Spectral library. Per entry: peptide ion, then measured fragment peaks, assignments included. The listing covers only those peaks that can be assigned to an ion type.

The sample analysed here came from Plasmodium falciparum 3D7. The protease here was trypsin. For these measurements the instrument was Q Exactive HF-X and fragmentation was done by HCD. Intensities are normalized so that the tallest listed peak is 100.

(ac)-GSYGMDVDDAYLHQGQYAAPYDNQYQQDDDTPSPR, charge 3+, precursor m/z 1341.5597
292.13	4	internal-QY
322.14	11	a(3)
332.13	21	b(3)-H2O
350.13	35	b(3)
376.15	17	internal-PYD
389.15	8	b(4)-H2O
407.16	90	b(4)
456.26	82	y(4)
467.16	10	internal-YGMD
490.19	16	internal-PYDN
538.20	16	b(5)
557.31	84	y(5)
618.25	22	internal-PYDNQ
635.21	14	b(6)-H2O
653.22	26	b(6)
672.34	27	y(6)
752.29	19	b(7)
781.31	9	internal-PYDNQY
787.36	27	y(7)
849.31	4	b(8)-H2O
867.33	6	b(8)
902.39	34	y(8)
961.41	27	y(16)-NH3 2+
969.91	66	y(16) 2+
1005.43	21	y(17) 2+
1030.45	46	y(9)
1053.38	12	b(10)
1140.48	9	y(10)-H2O
1141.48	16	y(10)-NH3
1158.51	47	y(10)
1321.57	56	y(11)
1449.62	18	y(12)
1466.57	15	b(13)
1563.68	30	y(13)
1594.66	20	b(14)
1651.65	8	b(15)
1678.71	29	y(14)
1779.74	25	b(16)
1841.74	11	y(15)
1938.82	97	y(16)
2013.84	50	b(18)
2084.83	100	b(19)
Reliability: 0.99

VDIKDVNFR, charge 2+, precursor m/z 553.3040
84.08	32	immonium K-NH3
86.10	100	immonium L/I
87.06	4	immonium N
215.10	13	b(2)
389.72	12	y(6) 2+
436.23	5	y(3)
446.26	13	y(7) 2+
535.30	17	y(4)
650.33	37	y(5)
778.42	22	y(6)
891.51	5	y(7)
Reliability: 0.99